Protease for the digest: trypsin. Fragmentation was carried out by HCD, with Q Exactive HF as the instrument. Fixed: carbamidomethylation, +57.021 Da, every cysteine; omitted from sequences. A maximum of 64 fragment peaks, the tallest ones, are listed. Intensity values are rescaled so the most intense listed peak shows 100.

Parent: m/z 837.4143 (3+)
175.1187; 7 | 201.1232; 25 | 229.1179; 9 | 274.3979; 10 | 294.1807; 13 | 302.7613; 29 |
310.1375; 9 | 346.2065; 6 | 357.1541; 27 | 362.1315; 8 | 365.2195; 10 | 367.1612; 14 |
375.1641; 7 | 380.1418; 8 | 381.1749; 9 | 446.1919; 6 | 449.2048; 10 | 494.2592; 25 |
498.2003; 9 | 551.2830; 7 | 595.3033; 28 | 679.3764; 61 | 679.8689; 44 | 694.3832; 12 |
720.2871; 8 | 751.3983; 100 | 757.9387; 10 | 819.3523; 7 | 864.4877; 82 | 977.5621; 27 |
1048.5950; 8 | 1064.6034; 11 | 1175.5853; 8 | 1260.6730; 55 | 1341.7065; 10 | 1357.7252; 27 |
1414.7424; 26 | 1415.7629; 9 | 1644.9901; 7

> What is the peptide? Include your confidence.
  STWFSEVQMGPPDAILGVTEAFK (confidence 99%)

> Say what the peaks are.
751.3983 [y7], 864.4877 [y8], 679.3764 [y13++], 1260.6730 [y12], 595.3033 [y5], 977.5621 [y9], 357.1541 [b3-H2O], 1357.7252 [y13], 1414.7424 [y14], 201.1232 [int(VT)], 494.2592 [y4], 367.1612 [int(GPPD)], 294.1807 [y2], 694.3832 [y6], 365.2195 [y3], 449.2048 [int(TEAF)], 310.1375 [int(PPD)], 381.1749 [int(PPDA)], 229.1179 [int(EV)], 720.2871 [b6-H2O], 1048.5950 [y10], 375.1641 [b3], 819.3523 [b7-H2O]

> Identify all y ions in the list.
y2, y3, y4, y5, y6, y7, y8, y9, y10, y12, y13 and y14.

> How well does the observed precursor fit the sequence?
The error is +0.5 ppm, given a calculated m/z of 837.4139.

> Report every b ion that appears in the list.
b3.

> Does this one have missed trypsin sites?
The peptide contains none.